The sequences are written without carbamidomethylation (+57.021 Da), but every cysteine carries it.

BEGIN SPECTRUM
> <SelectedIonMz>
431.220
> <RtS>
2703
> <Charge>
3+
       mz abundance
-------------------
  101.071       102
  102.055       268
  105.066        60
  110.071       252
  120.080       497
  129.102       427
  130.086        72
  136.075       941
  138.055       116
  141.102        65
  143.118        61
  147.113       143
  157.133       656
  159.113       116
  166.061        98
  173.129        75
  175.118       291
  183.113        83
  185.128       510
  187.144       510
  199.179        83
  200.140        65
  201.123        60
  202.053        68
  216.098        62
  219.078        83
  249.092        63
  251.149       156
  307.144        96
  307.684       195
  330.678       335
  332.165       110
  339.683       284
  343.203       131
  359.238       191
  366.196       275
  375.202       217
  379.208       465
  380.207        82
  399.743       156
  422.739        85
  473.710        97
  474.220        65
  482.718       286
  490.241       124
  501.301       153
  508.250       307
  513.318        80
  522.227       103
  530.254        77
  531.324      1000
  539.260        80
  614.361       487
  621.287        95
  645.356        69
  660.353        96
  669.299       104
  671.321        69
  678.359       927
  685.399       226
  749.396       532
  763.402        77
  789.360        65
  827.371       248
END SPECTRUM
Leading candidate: TLIHSAFSQCK
Conf.: almost certain, 99%
Formula: C56H90N16O17S; Calculated monoisotopic mass: 1290.6391 Da; Intensity explained: 21%; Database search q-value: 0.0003; Residues whose order the peaks leave open: T1-L2, S5-A6, F7-Q9
Fragment assignments: 147.113 -> y1 +K; 307.144 -> y2 +C; 669.299 -> y5 +FSQ; 827.371 -> y7 +SA; 482.718 -> y8++ +H; 539.260 -> y9++ +I; 129.102 -> y1-H2O; 130.086 -> y1-NH3; 473.710 -> y8-H2O++; 530.254 -> y9-H2O++; 187.144 -> a2; 101.071 -> imm. Q; 110.071 -> imm. H; 120.080 -> imm. F

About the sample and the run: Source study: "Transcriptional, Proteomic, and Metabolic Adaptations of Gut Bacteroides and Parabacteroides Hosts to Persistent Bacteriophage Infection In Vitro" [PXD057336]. Digestion of the proteins employed trypsin. The instrument was Orbitrap Exploris 480, and the fragmentation method was HCD.